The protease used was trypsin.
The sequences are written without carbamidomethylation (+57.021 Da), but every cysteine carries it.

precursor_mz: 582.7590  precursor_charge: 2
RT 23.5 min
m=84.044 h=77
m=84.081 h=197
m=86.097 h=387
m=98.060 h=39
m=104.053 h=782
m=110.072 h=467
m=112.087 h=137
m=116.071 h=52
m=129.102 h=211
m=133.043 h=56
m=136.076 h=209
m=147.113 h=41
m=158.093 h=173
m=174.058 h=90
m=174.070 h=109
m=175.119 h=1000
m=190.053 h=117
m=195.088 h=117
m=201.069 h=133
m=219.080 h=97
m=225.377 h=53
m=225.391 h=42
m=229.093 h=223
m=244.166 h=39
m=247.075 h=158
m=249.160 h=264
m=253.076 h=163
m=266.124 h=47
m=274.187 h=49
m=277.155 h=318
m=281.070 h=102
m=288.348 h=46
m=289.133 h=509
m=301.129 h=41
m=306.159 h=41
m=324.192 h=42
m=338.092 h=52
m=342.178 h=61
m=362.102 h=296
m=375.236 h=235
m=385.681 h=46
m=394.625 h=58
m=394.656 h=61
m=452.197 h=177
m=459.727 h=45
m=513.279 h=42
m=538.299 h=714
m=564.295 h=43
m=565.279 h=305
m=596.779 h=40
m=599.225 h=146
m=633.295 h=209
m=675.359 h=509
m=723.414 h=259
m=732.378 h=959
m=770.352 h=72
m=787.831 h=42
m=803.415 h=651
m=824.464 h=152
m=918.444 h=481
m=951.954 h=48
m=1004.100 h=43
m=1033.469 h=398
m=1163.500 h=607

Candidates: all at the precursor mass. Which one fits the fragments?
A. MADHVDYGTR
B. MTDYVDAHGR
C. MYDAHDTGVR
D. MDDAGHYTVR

The answer is D.

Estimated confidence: secure, 99%
Marked peaks: y1 = 175.119, y2 = 274.187, y3 = 375.236, y4 = 538.299, y5 = 675.359, y6 = 732.378, y7 = 803.415, y8 = 918.444, y8++ = 459.727, y9 = 1033.469, b2 = 247.075, b3 = 362.102, y1-NH3 = 158.093, a2 = 219.080, GH internal = 195.088, AGH internal = 266.124, HY internal = 301.129, Imm-M = 104.053, Imm-H = 110.072, Imm-R-NH3 = 112.087, Imm-Y = 136.076